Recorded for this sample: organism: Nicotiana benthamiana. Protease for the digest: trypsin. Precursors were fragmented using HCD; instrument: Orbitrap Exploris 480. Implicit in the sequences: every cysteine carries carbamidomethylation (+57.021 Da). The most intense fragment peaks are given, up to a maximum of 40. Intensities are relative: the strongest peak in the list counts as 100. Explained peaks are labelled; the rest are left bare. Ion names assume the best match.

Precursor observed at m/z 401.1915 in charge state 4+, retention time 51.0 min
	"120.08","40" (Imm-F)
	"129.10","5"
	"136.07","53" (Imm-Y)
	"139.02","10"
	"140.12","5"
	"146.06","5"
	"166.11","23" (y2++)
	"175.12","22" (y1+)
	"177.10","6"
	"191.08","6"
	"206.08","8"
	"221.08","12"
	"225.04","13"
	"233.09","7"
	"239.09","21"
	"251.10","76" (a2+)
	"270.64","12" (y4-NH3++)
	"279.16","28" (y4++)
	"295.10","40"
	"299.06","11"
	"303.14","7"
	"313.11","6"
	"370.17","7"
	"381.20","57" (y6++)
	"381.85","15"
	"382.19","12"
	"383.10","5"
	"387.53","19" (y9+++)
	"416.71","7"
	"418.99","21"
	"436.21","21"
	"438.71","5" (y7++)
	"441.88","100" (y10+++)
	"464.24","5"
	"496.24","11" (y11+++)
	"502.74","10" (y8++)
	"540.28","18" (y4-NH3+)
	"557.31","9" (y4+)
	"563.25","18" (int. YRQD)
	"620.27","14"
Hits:
1. DYYRQDGFPERR [very strong]
Mods: none
Theoretical neutral mass: 1600.7383 Da
Precursor mass error: -0.8 ppm
Intensity explained: 65%
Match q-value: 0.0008
Neutral mass: 1600.737 Da